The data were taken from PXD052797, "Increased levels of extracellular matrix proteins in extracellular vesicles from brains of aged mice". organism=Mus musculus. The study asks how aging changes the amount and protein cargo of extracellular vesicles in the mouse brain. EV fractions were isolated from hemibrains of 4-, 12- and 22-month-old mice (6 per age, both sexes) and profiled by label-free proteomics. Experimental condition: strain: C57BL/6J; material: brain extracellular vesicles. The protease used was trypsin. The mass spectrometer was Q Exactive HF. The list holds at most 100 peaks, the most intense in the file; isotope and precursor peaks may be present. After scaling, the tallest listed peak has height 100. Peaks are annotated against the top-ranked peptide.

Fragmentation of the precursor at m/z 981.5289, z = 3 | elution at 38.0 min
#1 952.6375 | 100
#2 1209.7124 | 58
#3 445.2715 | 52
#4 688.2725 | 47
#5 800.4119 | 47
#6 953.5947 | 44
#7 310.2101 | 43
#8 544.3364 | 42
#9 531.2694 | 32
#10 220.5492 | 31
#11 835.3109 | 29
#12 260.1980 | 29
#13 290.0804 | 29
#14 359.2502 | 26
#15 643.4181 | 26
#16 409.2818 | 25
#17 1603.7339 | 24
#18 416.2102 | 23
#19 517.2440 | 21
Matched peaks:
260.1980: y2
445.2715: y4
544.3364: y5
643.4181: y6
952.6375: y9
517.2440: b5
409.2818: internal PVIV
Ranking:
1. VM[+15.9949]AQALGIPATEC[+57.0215]EFVGSLPVIVVGQLK | possible